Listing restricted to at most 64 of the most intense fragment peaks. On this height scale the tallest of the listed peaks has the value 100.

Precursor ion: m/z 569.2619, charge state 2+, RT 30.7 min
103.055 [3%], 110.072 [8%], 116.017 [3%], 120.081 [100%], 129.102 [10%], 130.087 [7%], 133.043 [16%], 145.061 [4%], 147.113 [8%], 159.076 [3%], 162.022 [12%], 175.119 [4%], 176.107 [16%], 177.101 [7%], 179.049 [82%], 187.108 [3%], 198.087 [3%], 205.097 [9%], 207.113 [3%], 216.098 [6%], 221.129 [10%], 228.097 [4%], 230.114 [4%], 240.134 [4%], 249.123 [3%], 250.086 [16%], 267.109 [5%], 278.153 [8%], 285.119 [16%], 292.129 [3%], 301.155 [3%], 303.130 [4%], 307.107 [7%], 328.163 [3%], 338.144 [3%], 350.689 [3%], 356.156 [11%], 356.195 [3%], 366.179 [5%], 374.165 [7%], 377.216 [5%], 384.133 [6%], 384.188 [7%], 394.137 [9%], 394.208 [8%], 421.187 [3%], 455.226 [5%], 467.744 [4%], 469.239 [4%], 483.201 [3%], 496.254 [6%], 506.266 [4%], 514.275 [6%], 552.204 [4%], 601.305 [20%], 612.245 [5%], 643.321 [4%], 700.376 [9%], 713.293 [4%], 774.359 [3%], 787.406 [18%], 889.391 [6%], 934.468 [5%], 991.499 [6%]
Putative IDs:
  FTDMHVEMK [90%]
Modifications: none
Monoisotopic mass: 1136.4995 Da
Precursor error: +8.6 ppm
Bond coverage: 6 of 8
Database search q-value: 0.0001
Protein: Dynein light chain (LC10, A8J5C4)
Taxon: Chlamydomonas reinhardtii
Residues whose order the peaks leave open: F1-T2, V6-E7
Explained peaks:
110.072 immonium H
120.081 immonium F
129.102 y1-H2O
130.087 y1-NH3
147.113 y1
221.129 a2
249.123 b2
278.153 y2
366.179 HVE internal
384.133 DMH internal
483.201 DMHV internal
506.266 y4
643.321 y5
774.359 y6
889.391 y7
Probable co-eluting peptide: FGFSVSHTTR [z=2] - y1 175.119, b2 205.097, y3 377.216, y4 514.275, y5 601.305, y6 700.376, y7 787.406, y8 934.468, y9 991.499

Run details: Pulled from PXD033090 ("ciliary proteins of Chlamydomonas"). The sample analysed here came from Chlamydomonas reinhardtii. Conditions of this sample: strain: 21gr (CC-1690, mt+); genotype: wild type; material: cilia. Protease used: trypsin. Which instrument and fragmentation? Q Exactive HF and HCD.